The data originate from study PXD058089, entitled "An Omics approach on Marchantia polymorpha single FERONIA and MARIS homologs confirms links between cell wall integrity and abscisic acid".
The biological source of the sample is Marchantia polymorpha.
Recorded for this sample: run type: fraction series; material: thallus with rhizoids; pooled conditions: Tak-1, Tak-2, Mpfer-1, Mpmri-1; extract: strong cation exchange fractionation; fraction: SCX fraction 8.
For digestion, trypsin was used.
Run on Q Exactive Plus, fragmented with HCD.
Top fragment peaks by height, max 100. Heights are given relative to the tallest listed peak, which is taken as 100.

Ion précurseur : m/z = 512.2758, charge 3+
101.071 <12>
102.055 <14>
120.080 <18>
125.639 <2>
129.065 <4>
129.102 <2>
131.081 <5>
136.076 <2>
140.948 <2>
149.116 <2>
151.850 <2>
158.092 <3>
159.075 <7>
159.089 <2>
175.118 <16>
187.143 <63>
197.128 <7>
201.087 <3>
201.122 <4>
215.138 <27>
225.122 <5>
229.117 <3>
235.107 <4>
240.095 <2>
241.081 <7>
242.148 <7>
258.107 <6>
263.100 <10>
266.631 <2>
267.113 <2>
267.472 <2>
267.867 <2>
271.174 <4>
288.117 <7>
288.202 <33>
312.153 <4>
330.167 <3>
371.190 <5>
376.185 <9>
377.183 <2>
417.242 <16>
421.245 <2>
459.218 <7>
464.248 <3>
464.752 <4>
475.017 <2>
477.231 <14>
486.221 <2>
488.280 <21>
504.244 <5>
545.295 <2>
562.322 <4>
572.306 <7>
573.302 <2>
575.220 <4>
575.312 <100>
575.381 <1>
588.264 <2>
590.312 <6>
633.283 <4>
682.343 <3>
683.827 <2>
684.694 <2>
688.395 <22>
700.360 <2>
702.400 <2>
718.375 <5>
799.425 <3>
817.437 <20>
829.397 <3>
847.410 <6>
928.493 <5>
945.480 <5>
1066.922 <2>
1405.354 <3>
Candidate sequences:
1. TLFDLQEISAEIR - 99%
Formula: C68H111N17O23
Calculated monoisotopic mass: 1533.8039 Da
Cleavages seen: 10 of 12
Protein match: 4-hydroxy-3-methylbut-2-en-1-yl diphosphate synthase (ferredoxin), chloroplastic (AXG93_4874s1380, A0A176WGN2)
Measured neutral mass: 1533.806 Da
Order taken from the database: T1-L2, F3-D4
Marked peaks: 101.071: immonium Q | 102.055: immonium E | 120.080: immonium F | 131.081: internal-SA-CO | 158.092: y1-NH3 | 159.075: internal-SA | 175.118: y1 | 187.143: a2 | 197.128: b2-H2O | 201.087: internal-AE | 201.122: internal-IS | 215.138: b2 | 229.117: internal-DL | 235.107: internal-FD-CO | 240.095: internal-QE-H2O | 242.148: internal-LQ | 258.107: internal-QE | 263.100: internal-FD | 271.174: y2-NH3 | 288.117: internal-SAE | 288.202: y2 | 312.153: internal-EIS-H2O | 330.167: internal-EIS | 371.190: internal-LQE | 376.185: internal-LFD | 417.242: y3 | 459.218: b4-H2O | 464.248: y8-H2O^2 | 464.752: y8-H2O^2 M+1 | 477.231: b4 | 488.280: y4 | 504.244: internal-FDLQ | 562.322: a5 | 572.306: b5-H2O | 575.312: y5 | 590.312: b5 | 688.395: y6 | 700.360: b6-H2O | 718.375: b6 | 799.425: y7-H2O | 817.437: y7 | 829.397: b7-H2O | 847.410: b7